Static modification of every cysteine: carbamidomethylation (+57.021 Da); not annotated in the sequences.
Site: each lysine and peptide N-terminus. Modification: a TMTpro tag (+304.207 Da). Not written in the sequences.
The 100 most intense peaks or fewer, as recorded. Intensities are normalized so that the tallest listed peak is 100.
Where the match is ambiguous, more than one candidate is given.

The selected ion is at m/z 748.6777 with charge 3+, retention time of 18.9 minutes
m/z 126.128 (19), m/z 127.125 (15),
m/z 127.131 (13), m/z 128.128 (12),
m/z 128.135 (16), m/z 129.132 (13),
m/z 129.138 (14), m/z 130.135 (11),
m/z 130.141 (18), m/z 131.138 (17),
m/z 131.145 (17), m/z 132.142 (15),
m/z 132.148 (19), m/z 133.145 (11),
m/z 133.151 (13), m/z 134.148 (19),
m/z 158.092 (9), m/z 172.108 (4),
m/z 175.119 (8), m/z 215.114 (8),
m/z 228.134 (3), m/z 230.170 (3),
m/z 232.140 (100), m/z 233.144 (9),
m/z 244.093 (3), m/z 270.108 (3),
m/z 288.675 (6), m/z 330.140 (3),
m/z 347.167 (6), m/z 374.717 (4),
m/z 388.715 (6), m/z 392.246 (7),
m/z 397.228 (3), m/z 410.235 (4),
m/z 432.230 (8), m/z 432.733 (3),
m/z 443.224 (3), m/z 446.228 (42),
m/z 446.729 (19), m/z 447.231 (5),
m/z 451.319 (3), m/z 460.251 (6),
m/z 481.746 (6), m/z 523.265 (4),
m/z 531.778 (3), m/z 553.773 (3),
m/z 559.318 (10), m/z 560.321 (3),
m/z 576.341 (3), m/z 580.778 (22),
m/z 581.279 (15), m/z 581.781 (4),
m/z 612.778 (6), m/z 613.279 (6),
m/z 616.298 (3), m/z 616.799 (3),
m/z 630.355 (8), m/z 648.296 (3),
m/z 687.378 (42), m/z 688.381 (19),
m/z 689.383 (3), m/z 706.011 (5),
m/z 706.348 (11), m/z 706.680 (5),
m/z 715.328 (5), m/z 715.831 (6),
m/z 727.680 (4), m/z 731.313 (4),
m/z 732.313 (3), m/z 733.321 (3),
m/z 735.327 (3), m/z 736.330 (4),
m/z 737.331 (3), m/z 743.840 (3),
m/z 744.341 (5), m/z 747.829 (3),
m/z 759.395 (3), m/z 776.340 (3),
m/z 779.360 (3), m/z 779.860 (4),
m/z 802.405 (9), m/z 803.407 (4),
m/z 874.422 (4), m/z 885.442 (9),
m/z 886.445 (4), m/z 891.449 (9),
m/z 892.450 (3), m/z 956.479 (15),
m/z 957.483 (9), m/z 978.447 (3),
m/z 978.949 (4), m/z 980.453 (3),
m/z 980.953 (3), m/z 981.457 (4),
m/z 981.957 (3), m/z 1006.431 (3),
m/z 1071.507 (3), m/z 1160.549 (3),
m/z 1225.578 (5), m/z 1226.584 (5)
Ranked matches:
  RDAEDAM[+15.9949]DAM[+15.9949]DGAVLDGR [confident]
PTMs: oxidation on M7 and oxidation on M10
Chemical formula: C82[13C]7H147N25[15N]2O36S2
Mass error: -0.3 ppm
From protein: Serine/arginine-rich splicing factor 2 (Srsf2, Q6PDU1)
Interpreted peaks: 175.119: y1, 232.140: y2, 347.167: y3, 460.251: y4, 559.318: y5, 630.355: y6, 687.378: y7, 802.405: y8, 576.341: b2, 288.675: b2^2, 388.715: b4^2, 891.449: b5, 446.228: b5^2, 481.746: b6^2, 612.778: b8^2, 648.296: b9^2, 158.092: y1-NH3, 215.114: y2-NH3, 330.140: y3-NH3, 443.224: y4-NH3, 885.442: y9-CH4SO, 956.479: y10-CH4SO, 1071.507: y11-CH4SO, 759.395: b4-NH3, 874.422: b5-NH3, 1160.549: b8-CH4SO, 228.134: int. GAV, 244.093: int. DGA, 126.128: tag reporter, 127.125: tag reporter, 127.131: tag reporter, 128.128: tag reporter, 128.135: tag reporter, 129.132: tag reporter, 129.138: tag reporter, 130.135: tag reporter, 130.141: tag reporter, 131.138: tag reporter, 131.145: tag reporter, 132.142: tag reporter, 132.148: tag reporter, 133.145: tag reporter, 133.151: tag reporter, 134.148: tag reporter, 233.144: y2 isotope, 446.729: b5^2 isotope, 447.231: b5^2 2nd isotope, 560.321: y5 isotope, 613.279: b8^2 isotope, 688.381: y7 isotope, 689.383: y7 2nd isotope, 803.407: y8 isotope, 886.445: y9-CH4SO isotope, 892.450: b5 isotope, 957.483: y10-CH4SO isotope

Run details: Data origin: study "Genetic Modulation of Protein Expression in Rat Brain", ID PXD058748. The sample derives from Rattus norvegicus. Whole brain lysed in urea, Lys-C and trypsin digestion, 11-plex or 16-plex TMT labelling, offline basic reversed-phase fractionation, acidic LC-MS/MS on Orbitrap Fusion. Conditions of this sample: material: whole brain. Enzyme: trypsin. Run on Orbitrap Fusion, fragmented with HCD.